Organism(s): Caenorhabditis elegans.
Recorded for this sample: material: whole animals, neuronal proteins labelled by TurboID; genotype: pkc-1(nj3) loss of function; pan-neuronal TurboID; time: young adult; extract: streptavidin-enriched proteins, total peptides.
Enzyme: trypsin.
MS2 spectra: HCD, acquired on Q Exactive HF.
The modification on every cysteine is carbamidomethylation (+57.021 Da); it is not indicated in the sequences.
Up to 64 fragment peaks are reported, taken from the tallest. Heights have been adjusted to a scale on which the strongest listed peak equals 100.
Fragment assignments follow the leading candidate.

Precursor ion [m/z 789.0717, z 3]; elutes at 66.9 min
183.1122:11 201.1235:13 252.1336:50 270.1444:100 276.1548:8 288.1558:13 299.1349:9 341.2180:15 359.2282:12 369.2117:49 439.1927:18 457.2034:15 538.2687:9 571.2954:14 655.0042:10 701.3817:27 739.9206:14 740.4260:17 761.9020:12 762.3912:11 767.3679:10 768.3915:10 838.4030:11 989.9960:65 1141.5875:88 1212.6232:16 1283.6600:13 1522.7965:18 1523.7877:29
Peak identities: 276.1548 y2 | 701.3817 y6 | 1141.5875 y12 | 571.2954 y12(2+) | 1212.6232 y13 | 1283.6600 y14 | 1522.7965 y17 | 761.9020 y17(2+) | 989.9960 y23(2+) | 201.1235 b2 | 288.1558 b3 | 183.1122 b2-H2O | 270.1444 b3-H2O | 369.2117 b4-H2O | 299.1349 int(PSGG) | 457.2034 int(PSGGSA) | 1523.7877 y17+i
Assignment: LSSVPSGGSAPAAAAPSGGAAPKAEEK 90%
Molecular formula: C100H165N29O37
Precursor error: +0.5 ppm
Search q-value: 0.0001
Protein match: Large ribosomal subunit protein P2 (rplp-2.1, O01504)
Location: 62-88
Organism: Caenorhabditis elegans
Observed mass: 2364.193 Da